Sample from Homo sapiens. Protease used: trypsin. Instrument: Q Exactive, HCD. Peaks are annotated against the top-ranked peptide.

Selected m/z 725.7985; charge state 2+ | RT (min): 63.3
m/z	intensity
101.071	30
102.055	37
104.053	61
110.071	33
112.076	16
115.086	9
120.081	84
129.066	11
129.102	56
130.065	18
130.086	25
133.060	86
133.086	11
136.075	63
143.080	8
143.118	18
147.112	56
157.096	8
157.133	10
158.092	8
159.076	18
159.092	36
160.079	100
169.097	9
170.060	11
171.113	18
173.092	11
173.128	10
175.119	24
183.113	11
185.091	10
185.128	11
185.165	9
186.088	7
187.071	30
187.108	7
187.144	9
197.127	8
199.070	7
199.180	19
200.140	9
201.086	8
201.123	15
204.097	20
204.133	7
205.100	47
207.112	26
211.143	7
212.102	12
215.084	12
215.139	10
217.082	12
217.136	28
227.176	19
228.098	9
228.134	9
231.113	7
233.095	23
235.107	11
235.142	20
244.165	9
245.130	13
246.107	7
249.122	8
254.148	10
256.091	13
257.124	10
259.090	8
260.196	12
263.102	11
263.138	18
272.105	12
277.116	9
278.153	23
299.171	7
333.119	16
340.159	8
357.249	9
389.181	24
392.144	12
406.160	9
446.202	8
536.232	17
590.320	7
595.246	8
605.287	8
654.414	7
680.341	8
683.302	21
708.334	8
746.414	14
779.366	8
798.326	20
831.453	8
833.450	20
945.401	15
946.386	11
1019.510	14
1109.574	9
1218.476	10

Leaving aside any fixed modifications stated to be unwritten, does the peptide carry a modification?
Modifications to report: none.

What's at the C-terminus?
It is lysine (K).

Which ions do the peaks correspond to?
102.055 Imm-E; 104.053 Imm-M; 120.081 Imm-F; 129.102 y1-H2O; 130.086 y1-NH3; 147.112 y1; 205.100 a2; 215.084 b2-H2O; 228.098 TGS-H2O internal; 233.095 b2; 246.107 TGS internal; 272.105 b3-H2O; 278.153 y2; 389.181 y3-H2O; 392.144 EFD internal; 406.160 FEE internal; 536.232 y4; 683.302 y5; 798.326 y6; 945.401 y7; 1218.476 y10

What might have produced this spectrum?
MTGSEFDFEEMK, 99%